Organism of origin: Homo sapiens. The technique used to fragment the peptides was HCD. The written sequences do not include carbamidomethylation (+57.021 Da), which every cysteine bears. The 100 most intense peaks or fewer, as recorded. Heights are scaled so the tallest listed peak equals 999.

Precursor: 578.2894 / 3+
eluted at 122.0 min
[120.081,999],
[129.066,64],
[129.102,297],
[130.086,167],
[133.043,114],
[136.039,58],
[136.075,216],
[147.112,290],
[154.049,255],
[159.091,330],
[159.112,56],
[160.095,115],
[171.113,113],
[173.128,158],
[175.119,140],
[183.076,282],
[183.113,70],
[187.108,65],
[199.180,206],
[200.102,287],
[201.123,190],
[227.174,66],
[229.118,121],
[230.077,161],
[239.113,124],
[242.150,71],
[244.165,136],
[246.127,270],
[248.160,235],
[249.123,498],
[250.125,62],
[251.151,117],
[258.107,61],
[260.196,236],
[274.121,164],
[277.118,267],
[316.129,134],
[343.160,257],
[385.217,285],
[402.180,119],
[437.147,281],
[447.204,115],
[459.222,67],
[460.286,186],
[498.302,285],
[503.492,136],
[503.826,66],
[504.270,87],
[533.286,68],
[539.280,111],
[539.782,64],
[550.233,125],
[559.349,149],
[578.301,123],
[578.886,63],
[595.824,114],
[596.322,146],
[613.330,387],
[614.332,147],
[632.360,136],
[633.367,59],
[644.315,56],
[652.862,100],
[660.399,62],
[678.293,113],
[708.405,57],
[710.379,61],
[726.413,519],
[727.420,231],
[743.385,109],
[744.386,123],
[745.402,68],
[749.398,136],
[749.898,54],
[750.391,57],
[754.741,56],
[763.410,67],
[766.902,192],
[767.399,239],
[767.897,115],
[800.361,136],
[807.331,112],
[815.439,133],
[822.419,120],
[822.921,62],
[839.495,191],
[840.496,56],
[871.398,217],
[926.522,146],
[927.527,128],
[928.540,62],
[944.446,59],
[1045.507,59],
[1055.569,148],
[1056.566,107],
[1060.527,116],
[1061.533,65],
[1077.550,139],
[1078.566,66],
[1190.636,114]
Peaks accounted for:
120.081 immonium F
129.102 y_1-H2O
130.086 y_1-NH3
133.043 immonium C(cam)
147.112 y_1
248.160 y_2
249.123 a_2
250.125 a_2 M+1
277.118 b_2
385.217 y_3
402.180 internal-CLQ
437.147 b_3
498.302 y_4
550.233 b_4
613.330 y_5
614.332 y_5 M+1
678.293 b_5
708.405 y_6-H2O
726.413 y_6
727.420 y_6 M+1
807.331 b_6
839.495 y_7
840.496 y_7 M+1
926.522 y_8
927.527 y_8 M+1
1055.569 y_9
1056.566 y_9 M+1
Proposed peptide: FECLQESLLDLHTK
Est. probability: 0.99
Modifications: only the fixed ones
Mass error: -2.2 ppm
Explained intensity: 41%
Bonds covered: 12 of 13
From protein: Small subunit processome component 20 homolog (UTP20, O75691)
Residues: 293-306
Protein's organism: Homo sapiens
Measured neutral mass: 1731.846 Da
Stretches of unproven order: F1-E2